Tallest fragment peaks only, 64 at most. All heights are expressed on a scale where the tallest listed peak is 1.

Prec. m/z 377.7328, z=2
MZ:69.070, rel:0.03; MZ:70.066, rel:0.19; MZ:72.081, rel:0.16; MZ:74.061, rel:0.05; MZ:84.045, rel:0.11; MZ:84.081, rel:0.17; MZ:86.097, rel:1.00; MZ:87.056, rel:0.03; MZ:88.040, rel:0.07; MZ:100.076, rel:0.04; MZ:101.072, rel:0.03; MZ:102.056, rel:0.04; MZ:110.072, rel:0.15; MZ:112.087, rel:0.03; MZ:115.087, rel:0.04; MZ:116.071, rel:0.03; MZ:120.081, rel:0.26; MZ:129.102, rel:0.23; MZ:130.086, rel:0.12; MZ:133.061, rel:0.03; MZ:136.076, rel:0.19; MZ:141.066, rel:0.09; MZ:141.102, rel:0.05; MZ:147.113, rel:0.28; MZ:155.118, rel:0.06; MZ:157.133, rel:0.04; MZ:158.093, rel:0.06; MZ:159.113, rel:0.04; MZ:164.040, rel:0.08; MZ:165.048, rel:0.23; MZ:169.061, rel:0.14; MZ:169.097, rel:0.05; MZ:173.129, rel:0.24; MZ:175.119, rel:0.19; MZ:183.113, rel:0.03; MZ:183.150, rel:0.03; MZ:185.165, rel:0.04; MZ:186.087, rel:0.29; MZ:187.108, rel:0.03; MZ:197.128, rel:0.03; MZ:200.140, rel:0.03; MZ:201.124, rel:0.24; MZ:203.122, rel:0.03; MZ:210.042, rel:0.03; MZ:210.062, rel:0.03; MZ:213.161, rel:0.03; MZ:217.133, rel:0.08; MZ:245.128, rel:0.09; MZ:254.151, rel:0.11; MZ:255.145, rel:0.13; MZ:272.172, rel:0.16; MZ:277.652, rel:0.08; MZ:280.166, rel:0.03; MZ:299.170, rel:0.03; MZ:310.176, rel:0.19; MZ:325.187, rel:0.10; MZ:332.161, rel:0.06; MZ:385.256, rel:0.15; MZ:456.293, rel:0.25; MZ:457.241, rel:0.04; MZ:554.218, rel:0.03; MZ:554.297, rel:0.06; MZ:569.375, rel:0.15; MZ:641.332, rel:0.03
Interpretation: ANLAIPR (95%)
Mods: none
Precursor error: +1.8 ppm
Observed mass: 753.451 Da
Order not fixed by the main ion series: A1-N2
Assigned peaks: imm P (70.066), imm L/I (86.097), imm N (87.056), imm R-NH3 (112.087), a2 (158.093), b2-NH3 (169.061), y1 (175.119), b2 (186.087), y2-NH3 (255.145), y2 (272.172), b3 (299.170), y3 (385.256), y4 (456.293), y5 (569.375)

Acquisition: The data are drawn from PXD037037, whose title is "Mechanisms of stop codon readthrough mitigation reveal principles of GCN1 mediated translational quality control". The study's record names Caenorhabditis elegans and Homo sapiens. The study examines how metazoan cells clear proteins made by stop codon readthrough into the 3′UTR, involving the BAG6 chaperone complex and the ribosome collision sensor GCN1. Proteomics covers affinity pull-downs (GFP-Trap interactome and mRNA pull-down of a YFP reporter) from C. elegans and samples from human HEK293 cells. The peptides result from digestion with trypsin. Acquisition details: instrument Q Exactive HF, fragmentation HCD.